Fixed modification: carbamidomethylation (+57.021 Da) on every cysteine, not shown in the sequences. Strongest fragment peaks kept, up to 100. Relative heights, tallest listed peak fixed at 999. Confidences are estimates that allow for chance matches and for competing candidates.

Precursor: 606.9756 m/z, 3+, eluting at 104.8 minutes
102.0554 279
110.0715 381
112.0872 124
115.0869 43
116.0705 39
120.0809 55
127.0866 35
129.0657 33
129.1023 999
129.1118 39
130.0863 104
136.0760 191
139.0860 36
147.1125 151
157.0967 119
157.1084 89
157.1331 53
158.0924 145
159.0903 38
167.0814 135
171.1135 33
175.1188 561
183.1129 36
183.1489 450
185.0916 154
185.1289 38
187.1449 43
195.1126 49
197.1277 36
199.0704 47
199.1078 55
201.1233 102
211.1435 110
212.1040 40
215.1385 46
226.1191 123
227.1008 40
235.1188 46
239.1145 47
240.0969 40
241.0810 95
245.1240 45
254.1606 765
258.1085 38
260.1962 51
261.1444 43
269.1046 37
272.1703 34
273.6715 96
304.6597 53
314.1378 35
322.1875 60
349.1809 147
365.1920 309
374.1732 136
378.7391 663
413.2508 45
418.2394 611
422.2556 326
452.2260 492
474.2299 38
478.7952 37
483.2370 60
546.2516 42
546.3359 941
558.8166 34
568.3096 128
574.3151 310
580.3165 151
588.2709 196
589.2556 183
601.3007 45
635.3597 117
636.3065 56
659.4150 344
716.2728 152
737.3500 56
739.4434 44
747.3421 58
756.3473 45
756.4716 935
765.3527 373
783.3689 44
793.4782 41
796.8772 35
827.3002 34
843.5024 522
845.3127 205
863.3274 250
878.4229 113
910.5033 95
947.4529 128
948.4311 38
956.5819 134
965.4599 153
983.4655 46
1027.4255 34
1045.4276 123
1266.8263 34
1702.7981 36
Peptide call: RPES[+79.9663]PSEISPIKGSVR (confidence 0.99)
Error: +0.7 ppm | Intensity explained: 67% | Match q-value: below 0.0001 | Neutral mass: 1817.905 Da | Order not fixed by the main ion series: R1-P2, E3-S4, P5-E7, G13-V15
Assigned peaks: 102.06 immonium E, 112.09 immonium R-NH3, 129.11 a1, 157.10 internal PS-CO, 157.11 y1-H2O, 158.09 y1-NH3, 167.08 internal PS-H2O, 175.12 y1, 183.11 internal IS-H2O, 183.15 internal PI-CO, 185.09 internal PS, 199.11 internal PE-CO, 201.12 internal IS, 211.14 internal PI, 227.10 internal PE, 254.16 b2, 273.67 y5++, 365.19 b3-H2O, 378.74 y7++, 413.25 y8-H2O++, 418.24 y4, 422.26 y8++, 452.23 b4-H3PO4, 478.80 y9++, 483.24 b9-H3PO4++, 546.34 y5, 574.32 prec-H3PO4+++, 601.30 prec-NH3+++, 635.36 y12++, 636.31 b6-H3PO4, 659.42 y6, 716.27 b6-H2O, 739.44 y7-NH3, 756.47 y7, 765.35 b7-H3PO4, 843.50 y8, 845.31 b7-H2O, 863.33 b7, 956.58 y9, 965.46 b9-H3PO4, 1045.43 b9-H2O

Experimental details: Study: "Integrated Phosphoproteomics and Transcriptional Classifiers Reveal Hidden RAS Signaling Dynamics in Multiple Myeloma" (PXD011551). This sample is of Homo sapiens origin. Experimental condition: health: multiple myeloma; strain: AMO-1; extract: phosphopeptide enrichment (Fe3+-IMAC). Digestion of the proteins employed trypsin. The spectra come from Q Exactive Plus, and fragmentation was by HCD.